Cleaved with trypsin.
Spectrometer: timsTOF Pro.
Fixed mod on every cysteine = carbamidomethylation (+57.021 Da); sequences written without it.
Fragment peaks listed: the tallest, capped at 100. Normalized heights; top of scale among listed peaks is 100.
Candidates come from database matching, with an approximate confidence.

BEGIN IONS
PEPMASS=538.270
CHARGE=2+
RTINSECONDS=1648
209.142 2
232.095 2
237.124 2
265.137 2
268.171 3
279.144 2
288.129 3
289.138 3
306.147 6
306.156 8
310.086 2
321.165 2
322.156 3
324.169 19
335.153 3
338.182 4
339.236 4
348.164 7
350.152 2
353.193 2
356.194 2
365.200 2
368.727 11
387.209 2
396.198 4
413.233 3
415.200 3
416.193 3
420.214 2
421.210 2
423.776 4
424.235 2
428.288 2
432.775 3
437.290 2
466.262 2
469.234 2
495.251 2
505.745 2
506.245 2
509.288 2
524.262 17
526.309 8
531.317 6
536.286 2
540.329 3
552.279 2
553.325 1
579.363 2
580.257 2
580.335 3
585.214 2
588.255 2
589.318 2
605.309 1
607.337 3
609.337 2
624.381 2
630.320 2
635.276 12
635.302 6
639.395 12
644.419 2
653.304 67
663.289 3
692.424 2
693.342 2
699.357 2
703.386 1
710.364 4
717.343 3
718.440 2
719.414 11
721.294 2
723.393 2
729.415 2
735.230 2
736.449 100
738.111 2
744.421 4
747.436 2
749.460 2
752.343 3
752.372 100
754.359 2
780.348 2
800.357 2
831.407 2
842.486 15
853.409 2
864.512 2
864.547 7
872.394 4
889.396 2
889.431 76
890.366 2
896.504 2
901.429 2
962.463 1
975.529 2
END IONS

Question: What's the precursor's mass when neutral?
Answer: 1074.525 Da, i.e. (m/z − 1.00728) × 2.

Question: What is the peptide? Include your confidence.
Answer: SVHVEWYR
Confidence: 99%

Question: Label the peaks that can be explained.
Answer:
- 338.182: y2
- 524.262: y3
- 653.304: y4
- 752.372: y5
- 889.431: y6
- 324.169: b3
- 552.279: b5
- 901.429: b7
- 306.156: b3-H2O
- 322.156: internal WY-CO
- 350.152: internal WY
- 415.200: internal VEW

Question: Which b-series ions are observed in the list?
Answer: b3, b5 and b7.

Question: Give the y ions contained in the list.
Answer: y2, y3, y4, y5 and y6.